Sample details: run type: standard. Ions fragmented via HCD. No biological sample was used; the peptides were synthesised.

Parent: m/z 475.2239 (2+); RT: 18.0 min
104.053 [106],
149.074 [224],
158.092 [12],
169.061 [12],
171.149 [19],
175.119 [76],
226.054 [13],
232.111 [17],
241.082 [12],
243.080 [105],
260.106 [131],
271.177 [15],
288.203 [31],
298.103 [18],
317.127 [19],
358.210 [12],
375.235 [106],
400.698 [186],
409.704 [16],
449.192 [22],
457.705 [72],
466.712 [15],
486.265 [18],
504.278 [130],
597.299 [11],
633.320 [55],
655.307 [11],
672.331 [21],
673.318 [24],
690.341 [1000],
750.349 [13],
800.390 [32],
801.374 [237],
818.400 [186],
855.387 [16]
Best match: MQGEESLR
Estimated confidence: secure
Not ruled out: none
Modifications: none
Formula: C37H64N12O15S
Calculated mass: 948.4335 Da
Precursor error: -0.2 ppm
Matched intensity: 85%
Identified fragments: 175.119 (y1+) | 288.203 (y2+) | 375.235 (y3+) | 504.278 (y4+) | 633.320 (y5+) | 690.341 (y6+) | 818.400 (y7+) | 409.704 (y7++) | 260.106 (b2+) | 317.127 (b3+) | 158.092 (y1-NH3+) | 271.177 (y2-NH3+) | 358.210 (y3-NH3+) | 486.265 (y4-H2O+) | 672.331 (y6-H2O+) | 673.318 (y6-NH3+) | 800.390 (y7-H2O+) | 801.374 (y7-NH3+) | 400.698 (y7-H2O++) | 243.080 (b2-NH3+) | 232.111 (a2+) | 466.712 (parent-NH3++) | 104.053 (imm. M)